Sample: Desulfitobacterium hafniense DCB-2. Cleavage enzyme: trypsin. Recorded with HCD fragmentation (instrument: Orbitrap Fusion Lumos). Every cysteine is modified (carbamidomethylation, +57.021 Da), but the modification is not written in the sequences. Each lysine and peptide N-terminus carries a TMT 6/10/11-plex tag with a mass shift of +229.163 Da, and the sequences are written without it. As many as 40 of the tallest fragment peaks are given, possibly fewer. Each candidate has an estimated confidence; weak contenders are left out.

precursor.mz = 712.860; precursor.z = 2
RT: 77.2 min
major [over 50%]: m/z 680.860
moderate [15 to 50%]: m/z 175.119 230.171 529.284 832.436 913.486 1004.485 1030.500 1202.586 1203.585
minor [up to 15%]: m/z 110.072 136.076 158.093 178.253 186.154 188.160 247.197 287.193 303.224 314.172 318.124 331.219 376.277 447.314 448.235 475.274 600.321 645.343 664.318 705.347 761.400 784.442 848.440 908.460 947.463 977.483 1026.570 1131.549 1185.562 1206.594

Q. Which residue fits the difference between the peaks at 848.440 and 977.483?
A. The step is 129.043; glutamate (E) has residue mass 129.043 and matches it.

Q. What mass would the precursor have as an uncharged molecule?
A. The neutral mass is 1423.705 Da, from (m/z − 1.00728) × 2.

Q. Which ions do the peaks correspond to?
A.
680.86: precursor-CH4SO 2+
230.17: tag ion
832.44: y7
175.12: y1
529.28: b3-CH4SO
913.49: b7-CH4SO
1030.50: y9-CH4SO
318.12: y2-NH3
448.24: y3
303.22: a1
600.32: b4-CH4SO
784.44: b6-CH4SO
331.22: b1
947.46: y8
158.09: y1-NH3
761.40: y6
977.48: b7
664.32: b4
1026.57: b8-CH4SO
848.44: b6
314.17: int(LAE)

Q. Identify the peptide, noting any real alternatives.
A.
#1 TM(ox)DALAELCR (prob. 0.99)